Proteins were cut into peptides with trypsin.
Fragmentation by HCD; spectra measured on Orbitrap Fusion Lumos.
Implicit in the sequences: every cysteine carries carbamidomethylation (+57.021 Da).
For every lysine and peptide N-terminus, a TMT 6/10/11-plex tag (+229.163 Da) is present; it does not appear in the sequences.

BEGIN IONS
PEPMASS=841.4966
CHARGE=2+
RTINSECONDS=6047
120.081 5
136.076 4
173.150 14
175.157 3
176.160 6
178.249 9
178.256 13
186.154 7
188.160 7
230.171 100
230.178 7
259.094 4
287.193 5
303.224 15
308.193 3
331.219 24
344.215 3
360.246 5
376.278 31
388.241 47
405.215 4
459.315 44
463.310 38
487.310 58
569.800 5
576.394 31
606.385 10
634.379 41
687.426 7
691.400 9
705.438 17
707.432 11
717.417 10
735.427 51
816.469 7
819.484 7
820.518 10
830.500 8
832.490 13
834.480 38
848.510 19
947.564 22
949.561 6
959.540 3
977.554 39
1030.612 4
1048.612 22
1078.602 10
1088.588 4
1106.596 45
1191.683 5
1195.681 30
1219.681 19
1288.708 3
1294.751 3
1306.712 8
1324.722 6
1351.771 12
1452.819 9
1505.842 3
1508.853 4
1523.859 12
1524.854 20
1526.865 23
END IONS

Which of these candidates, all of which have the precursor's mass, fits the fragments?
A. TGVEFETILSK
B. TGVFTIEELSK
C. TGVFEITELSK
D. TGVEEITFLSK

Answer: B (TGVFTIEELSK). Matched b and y ions: 12 for A, 20 for B, 16 for C and 13 for D.

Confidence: 99%
Identified fragments: 230.171: tag ion, 487.310: b3, 735.427: b5, 388.241: b2, 1106.596: b8, 459.315: a3, 634.379: b4, 977.554: b7, 463.310: y2, 834.480: y5, 376.278: y1, 576.394: y3, 1195.681: y8, 331.219: b1, 947.564: y6, 1048.612: y7, 1219.681: b9, 848.510: b6, 705.438: y4, 303.224: a1, 832.490: precursor-H2O²⁺, 1351.771: y10, 707.432: a5, 606.385: a4, 717.417: b5-H2O, 1078.602: a8, 820.518: a6, 1306.712: b10, 830.500: b6-H2O, 816.469: y5-H2O, 687.426: y4-H2O, 949.561: a7, 360.246: a2, 120.081: immonium F, 1191.683: a9, 1088.588: b8-H2O, 259.094: EE internal, 405.215: GVFT internal, 1294.751: y9, 959.540: b7-H2O, 1288.708: b10-H2O